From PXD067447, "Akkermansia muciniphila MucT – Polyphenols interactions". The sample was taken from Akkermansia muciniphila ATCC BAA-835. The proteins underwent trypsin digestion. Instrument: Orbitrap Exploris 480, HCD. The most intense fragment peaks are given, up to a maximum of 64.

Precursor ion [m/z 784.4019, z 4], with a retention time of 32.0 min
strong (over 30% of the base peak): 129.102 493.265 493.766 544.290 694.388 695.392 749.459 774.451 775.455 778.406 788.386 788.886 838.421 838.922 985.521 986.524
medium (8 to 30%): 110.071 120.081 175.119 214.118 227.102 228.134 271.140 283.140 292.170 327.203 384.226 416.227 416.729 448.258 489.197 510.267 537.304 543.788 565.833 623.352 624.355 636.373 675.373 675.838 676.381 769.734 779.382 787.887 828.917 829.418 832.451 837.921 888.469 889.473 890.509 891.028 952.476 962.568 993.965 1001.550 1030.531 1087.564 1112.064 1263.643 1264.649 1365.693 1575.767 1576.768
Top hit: VNYKADGVTYDREAFSSTPANVLVLNYK (60%); something else (40%)
Neutral mass: 3133.578 Da
Fragment annotation: 129.102 = y1-H2O; 749.459 = y6; 694.388 = y13-H2O 2+; 120.081 = imm(F); 636.373 = y5; 829.418 = b8-H2O; 565.833 = y10 2+; 214.118 = b2; 537.304 = y4; 993.965 = b18-H2O 2+; 962.568 = y8
Looks chimeric with: KYGVNIVPEFDTPGHALSFTR, 3+, precursor 783.41. Ions: 175.119 = y1; 448.258 = b4; 510.267 = y4; 623.352 = y5; 774.451 = b7; 888.469 = y8; 985.521 = y9